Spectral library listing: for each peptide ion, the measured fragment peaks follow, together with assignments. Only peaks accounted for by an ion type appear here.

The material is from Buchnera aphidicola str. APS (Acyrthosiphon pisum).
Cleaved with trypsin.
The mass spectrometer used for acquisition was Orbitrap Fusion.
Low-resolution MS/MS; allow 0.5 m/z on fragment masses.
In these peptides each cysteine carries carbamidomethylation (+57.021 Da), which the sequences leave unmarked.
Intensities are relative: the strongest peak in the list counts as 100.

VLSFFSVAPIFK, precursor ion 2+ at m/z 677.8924
120.1 48 = imm. F
147.1 15 = y1
185.2 96 = a2
195.2 15 = b2-H2O
213.2 49 = b2
276.2 17 = y2-H2O
282.2 19 = b3-H2O
294.2 30 = y2
300.2 29 = b3
381.3 13 = y7 2+
504.3 100 = y4
505.4 16 = y4 M+1
557.3 12 = y5-H2O
575.5 30 = y5
674.5 26 = y6
761.4 80 = y7
762.3 21 = y7 M+1
908.4 48 = y8
909.5 18 = y8 M+1
1142.7 49 = y10
1143.5 18 = y10 M+1
How sure: firm